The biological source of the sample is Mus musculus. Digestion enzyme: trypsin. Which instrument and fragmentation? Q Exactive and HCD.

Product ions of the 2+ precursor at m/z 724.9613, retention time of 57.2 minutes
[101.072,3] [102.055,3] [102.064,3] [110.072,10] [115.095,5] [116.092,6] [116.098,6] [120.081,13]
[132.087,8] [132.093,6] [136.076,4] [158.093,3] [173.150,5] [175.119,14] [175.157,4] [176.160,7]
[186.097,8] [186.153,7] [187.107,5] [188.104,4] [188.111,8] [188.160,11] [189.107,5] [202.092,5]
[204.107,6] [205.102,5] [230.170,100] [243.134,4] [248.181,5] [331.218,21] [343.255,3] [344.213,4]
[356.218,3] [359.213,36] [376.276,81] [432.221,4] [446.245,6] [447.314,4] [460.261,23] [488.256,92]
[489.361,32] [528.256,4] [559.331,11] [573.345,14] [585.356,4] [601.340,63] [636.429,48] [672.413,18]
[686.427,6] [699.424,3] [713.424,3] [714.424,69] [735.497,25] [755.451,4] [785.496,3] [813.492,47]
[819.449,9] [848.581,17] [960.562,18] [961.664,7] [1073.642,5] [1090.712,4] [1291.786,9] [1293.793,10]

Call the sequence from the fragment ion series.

Precursor neutral mass is 1447.908 Da (m/z 724.9613, charge state 2+).

With water plus a proton (19.018) as the starting point, the y ladder from the C-terminus reads:
y1 376.276: +357.258 = K(+229.16)
y2 489.361: +113.085 = L/I
y3 636.429: +147.068 = F
y4 735.497: +99.068 = V
y5 848.581: +113.084 = L/I
y6 961.664: +113.083 = L/I
y7 1090.712: +129.048 = E
Gap between the last y ion and the whole peptide (MH+): 358.20 = E with the terminal +229.16

Here is the b series, read from the N-terminus and starting from a proton (1.007):
b1 359.213: +358.206 = E with the terminal +229.16
b2 488.256: +129.043 = E
b3 601.340: +113.084 = L/I
b4 714.424: +113.084 = L/I
b5 813.492: +99.068 = V
b6 960.562: +147.070 = F
b7 1073.642: +113.080 = L/I
From the final b ion to the whole peptide (MH+ minus water): 357.26 = K(+229.16)

Peptide: (+229.16)-EEILVFIK(+229.16) | calculated mass: 1447.906 Da. These steps cannot tell L from I.

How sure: very strong
Matched peaks: 102.055 imm(E), 120.081 imm(F), 230.170 cleaved tag, 243.134 internal EI, 331.218 a(1), 356.218 internal EIL, 359.213 b(1), 376.276 y(1), 460.261 a(2), 488.256 b(2), 489.361 y(2), 573.345 a(3), 601.340 b(3), 636.429 y(3), 686.427 a(4), 714.424 b(4), 735.497 y(4), 785.496 a(5), 813.492 b(5), 848.581 y(5), 960.562 b(6), 961.664 y(6), 1073.642 b(7), 1090.712 y(7)